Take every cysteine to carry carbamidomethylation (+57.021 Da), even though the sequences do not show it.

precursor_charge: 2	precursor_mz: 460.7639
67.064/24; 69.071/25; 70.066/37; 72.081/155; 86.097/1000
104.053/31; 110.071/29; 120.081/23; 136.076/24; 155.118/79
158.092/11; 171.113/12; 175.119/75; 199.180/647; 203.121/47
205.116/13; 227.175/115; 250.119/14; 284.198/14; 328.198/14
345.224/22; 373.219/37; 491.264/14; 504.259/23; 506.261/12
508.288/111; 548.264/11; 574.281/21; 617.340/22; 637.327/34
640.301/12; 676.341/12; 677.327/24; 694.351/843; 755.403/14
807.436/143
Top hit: IIGEYGLR
Reliability: firm
Chemical formula: C42H69N11O12 | Calculated monoisotopic mass: 919.5127 Da | Backbone bonds with an ion: 6 of 7 | Source protein: Small ribosomal subunit protein uS4 (NEZAVI_LOCUS1789, A0A9P0E1E5) | Protein's organism: Nezara viridula | Neutral mass: 919.513 Da
Peaks accounted for:
67.064/24 <unassigned>; 69.071/25 <unassigned>; 70.066/37 <unassigned>; 72.081/155 <unassigned>; 86.097/1000 <imm L/I>
104.053/31 <unassigned>; 110.071/29 <unassigned>; 120.081/23 <unassigned>; 136.076/24 <imm Y>; 155.118/79 <unassigned>
158.092/11 <y1-NH3>; 171.113/12 <int IG>; 175.119/75 <y1>; 199.180/647 <a2>; 203.121/47 <unassigned>
205.116/13 <unassigned>; 227.175/115 <b2>; 250.119/14 <unassigned>; 284.198/14 <b3>; 328.198/14 <y3-NH3>
345.224/22 <y3>; 373.219/37 <unassigned>; 491.264/14 <y4-NH3>; 504.259/23 <unassigned>; 506.261/12 <unassigned>
508.288/111 <y4>; 548.264/11 <unassigned>; 574.281/21 <unassigned>; 617.340/22 <unassigned>; 637.327/34 <y5>
640.301/12 <unassigned>; 676.341/12 <y6-H2O>; 677.327/24 <y6-NH3>; 694.351/843 <y6>; 755.403/14 <unassigned>
807.436/143 <y7>

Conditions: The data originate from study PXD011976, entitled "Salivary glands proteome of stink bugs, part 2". Organism(s): Nezara viridula. The sample: material: salivary glands; sex and stage: mature female; extract: soluble protein extract, trypsin digest. Peptides were generated by digestion with trypsin. MS instrument: Q Exactive Plus.